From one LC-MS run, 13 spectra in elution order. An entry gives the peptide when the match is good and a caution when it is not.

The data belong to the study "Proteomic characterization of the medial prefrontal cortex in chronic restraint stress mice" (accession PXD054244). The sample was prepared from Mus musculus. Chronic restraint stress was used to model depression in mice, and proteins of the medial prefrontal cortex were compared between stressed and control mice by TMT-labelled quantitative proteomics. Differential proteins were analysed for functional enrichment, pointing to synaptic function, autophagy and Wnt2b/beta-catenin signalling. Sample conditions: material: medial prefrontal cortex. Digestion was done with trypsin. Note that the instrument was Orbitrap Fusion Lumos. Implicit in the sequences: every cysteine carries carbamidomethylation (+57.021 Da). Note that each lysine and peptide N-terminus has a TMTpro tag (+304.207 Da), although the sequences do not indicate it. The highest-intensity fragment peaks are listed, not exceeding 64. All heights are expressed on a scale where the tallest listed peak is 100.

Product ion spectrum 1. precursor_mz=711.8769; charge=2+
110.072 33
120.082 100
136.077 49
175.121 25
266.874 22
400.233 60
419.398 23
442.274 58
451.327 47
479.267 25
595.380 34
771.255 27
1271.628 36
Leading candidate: no confident match

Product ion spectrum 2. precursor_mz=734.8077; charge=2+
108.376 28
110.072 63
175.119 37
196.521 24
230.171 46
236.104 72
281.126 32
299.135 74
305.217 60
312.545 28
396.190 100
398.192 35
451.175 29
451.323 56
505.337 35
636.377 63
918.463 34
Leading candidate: unassigned

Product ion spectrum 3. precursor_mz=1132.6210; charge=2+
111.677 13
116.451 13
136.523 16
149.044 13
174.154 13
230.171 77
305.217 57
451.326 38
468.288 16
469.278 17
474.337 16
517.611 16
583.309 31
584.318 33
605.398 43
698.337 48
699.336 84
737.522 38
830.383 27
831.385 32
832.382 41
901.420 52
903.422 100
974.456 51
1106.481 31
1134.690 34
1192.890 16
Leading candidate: unassigned

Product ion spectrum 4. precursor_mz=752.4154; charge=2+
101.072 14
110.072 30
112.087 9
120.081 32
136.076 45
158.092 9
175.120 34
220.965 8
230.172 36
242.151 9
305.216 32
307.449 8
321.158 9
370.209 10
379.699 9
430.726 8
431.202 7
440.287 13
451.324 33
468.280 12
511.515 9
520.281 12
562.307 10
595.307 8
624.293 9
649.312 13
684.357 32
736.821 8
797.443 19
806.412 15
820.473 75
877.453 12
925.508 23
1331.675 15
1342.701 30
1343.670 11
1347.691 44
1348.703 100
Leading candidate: YTDIQLQYR
Conf.: favoured, 80%
Peak assignments:
101.072 14 Q immonium
110.072 30 none
112.087 9 R-NH3 immonium
120.081 32 none
136.076 45 Y immonium
158.092 9 y1-NH3
175.120 34 y1
220.965 8 none
230.172 36 none
242.151 9 none
305.216 32 cleaved tag
307.449 8 none
321.158 9 y2-NH3
370.209 10 int QLQ
379.699 9 none
430.726 8 none
431.202 7 none
440.287 13 a1
451.324 33 none
468.280 12 b1
511.515 9 none
520.281 12 none
562.307 10 y4-NH3
595.307 8 none
624.293 9 none
649.312 13 none
684.357 32 b3
736.821 8 none
797.443 19 b4
806.412 15 none
820.473 75 y6
877.453 12 none
925.508 23 b5
1331.675 15 none
1342.701 30 none
1343.670 11 none
1347.691 44 none
1348.703 100 none

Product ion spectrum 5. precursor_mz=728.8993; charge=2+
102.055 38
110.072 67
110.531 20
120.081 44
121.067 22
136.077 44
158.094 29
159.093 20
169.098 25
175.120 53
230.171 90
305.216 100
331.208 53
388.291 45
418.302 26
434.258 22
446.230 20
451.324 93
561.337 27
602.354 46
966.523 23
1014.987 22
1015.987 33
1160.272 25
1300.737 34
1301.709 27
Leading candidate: unknown

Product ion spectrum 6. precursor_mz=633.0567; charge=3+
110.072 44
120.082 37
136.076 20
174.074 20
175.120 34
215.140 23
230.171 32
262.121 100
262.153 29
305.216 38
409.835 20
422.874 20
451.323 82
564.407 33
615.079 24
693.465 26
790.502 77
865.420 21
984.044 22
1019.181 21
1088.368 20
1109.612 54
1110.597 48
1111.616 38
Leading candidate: no confident match

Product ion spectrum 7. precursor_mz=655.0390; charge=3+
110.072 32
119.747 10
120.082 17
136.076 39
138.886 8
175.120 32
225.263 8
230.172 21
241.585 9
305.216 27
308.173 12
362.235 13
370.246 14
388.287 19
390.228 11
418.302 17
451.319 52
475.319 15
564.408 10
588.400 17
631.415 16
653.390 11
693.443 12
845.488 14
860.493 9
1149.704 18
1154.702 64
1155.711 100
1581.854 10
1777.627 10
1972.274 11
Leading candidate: no confident match

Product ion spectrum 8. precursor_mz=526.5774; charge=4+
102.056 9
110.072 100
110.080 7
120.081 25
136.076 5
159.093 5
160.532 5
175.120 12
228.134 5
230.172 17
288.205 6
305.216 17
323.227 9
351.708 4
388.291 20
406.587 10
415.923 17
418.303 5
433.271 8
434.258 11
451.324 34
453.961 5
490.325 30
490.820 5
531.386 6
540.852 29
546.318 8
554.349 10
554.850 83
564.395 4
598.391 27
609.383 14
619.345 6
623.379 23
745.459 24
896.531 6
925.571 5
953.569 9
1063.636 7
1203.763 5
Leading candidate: ELKEHIFFK
Conf.: probable, 95%
Bond coverage: 7 of 8
Peak assignments:
102.056 9 E immonium
110.072 100 H immonium
110.080 7 none
120.081 25 F immonium
136.076 5 none
159.093 5 none
160.532 5 none
175.120 12 none
228.134 5 none
230.172 17 none
288.205 6 none
305.216 17 cleaved tag
323.227 9 none
351.708 4 none
388.291 20 none
406.587 10 none
415.923 17 b5+++
418.303 5 none
433.271 8 none
434.258 11 b1
451.324 34 y1
453.961 5 none
490.325 30 b3++
490.820 5 none
531.386 6 none
540.852 29 none
546.318 8 none
554.349 10 none
554.850 83 b4++
564.395 4 none
598.391 27 y2
609.383 14 none
619.345 6 none
623.379 23 b5++
745.459 24 y3
896.531 6 none
925.571 5 none
953.569 9 none
1063.636 7 none
1203.763 5 none

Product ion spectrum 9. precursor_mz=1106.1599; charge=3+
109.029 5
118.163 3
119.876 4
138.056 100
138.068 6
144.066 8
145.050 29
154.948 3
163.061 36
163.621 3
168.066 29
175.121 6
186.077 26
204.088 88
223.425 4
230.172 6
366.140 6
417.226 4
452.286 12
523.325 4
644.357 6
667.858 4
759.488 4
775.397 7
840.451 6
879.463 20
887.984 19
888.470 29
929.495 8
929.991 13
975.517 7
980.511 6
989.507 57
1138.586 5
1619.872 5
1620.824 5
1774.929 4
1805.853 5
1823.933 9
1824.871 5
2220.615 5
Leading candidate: not identified

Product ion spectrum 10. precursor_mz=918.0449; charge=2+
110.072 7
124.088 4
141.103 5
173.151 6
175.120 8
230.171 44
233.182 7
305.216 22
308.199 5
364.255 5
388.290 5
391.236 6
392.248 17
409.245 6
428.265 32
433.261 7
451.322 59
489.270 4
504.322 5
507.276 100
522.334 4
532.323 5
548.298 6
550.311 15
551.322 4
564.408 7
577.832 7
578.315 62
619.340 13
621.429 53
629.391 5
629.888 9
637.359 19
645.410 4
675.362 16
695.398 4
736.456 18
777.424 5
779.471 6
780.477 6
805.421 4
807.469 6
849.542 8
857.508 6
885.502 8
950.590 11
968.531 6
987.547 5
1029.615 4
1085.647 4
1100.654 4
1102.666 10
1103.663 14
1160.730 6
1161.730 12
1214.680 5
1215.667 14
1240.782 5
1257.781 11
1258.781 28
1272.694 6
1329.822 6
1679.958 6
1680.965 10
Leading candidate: unknown

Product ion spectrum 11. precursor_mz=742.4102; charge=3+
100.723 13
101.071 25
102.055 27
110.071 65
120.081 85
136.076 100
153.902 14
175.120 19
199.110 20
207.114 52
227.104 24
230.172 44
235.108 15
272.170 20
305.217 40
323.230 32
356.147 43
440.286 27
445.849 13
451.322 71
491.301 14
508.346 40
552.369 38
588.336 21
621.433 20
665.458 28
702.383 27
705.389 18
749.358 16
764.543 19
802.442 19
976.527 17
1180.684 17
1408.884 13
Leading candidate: unidentified

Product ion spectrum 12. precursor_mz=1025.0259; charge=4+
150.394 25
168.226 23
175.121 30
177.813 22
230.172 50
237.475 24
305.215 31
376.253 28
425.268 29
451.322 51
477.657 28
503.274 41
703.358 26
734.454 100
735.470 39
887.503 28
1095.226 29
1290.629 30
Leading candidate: not identified

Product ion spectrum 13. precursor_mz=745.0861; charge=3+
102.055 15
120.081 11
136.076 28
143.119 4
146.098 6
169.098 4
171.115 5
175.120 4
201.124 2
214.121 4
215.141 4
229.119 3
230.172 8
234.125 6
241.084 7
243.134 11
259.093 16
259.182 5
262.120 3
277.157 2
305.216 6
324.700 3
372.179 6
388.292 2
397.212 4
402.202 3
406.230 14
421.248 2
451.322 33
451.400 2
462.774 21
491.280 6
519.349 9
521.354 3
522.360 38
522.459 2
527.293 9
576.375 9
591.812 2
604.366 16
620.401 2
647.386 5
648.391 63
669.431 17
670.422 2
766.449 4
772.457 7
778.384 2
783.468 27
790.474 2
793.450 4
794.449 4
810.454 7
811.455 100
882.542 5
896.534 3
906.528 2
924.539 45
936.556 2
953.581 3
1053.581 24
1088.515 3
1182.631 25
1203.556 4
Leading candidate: no reliable match